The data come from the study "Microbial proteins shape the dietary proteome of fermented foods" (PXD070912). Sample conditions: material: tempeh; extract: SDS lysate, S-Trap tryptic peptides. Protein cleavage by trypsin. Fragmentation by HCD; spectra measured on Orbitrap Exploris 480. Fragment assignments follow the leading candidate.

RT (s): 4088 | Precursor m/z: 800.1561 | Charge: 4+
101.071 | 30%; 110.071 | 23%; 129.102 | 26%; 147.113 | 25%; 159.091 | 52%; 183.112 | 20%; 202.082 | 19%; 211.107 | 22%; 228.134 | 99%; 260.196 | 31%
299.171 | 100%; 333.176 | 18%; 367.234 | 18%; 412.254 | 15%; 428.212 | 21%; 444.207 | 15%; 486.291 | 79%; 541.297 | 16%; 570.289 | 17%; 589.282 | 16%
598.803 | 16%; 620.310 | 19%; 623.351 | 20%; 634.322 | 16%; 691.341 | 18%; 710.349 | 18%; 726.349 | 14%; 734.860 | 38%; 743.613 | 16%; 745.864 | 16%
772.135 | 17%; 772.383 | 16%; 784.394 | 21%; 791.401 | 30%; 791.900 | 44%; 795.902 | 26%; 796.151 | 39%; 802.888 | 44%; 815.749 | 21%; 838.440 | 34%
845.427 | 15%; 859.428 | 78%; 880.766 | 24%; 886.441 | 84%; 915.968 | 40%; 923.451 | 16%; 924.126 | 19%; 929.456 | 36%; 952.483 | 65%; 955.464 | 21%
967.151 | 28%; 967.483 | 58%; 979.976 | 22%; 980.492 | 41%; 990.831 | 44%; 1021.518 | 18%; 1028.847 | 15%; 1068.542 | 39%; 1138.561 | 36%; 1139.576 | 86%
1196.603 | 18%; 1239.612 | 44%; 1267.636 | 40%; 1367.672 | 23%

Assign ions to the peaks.
101.071 = imm(Q); 110.071 = imm(H); 129.102 = y1-H2O; 147.113 = y1; 159.091 = imm(W); 202.082 = int NS; 211.107 = b2-NH3; 228.134 = b2; 260.196 = y2; 299.171 = b3; 412.254 = b4; 428.212 = int NALE; 486.291 = y4; 541.297 = b5; 620.310 = y10 2+; 623.351 = y5; 745.864 = b13 2+; 795.902 = p-NH3 4+; 796.151 = p-NH3 4+ M+1; 802.888 = b15 2+; 815.749 = y21 3+; 838.440 = y7; 859.428 = b16 2+; 886.441 = y23 3+; 915.968 = b17 2+; 929.456 = y24 3+; 952.483 = y8; 967.151 = y25 3+; 967.483 = y25 3+ M+1; 990.831 = y26 3+; 1021.518 = b19-H2O 2+; 1028.847 = y27 3+; 1138.561 = y9; 1239.612 = y10; 1367.672 = y11

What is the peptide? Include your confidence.
LNALEPDHRVESEGGLIQTWNSQHPELK 0.99

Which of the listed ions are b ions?
b2, b3, b4, b5, b13, b15, b16 and b17.

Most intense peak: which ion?
Identity of m/z 299.171: b3 - the first 3 residues (LNA), charge 1+.

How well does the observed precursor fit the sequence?
Expected m/z 800.1548; deviation +1.6 ppm.

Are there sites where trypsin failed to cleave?
1 left uncut: after R9.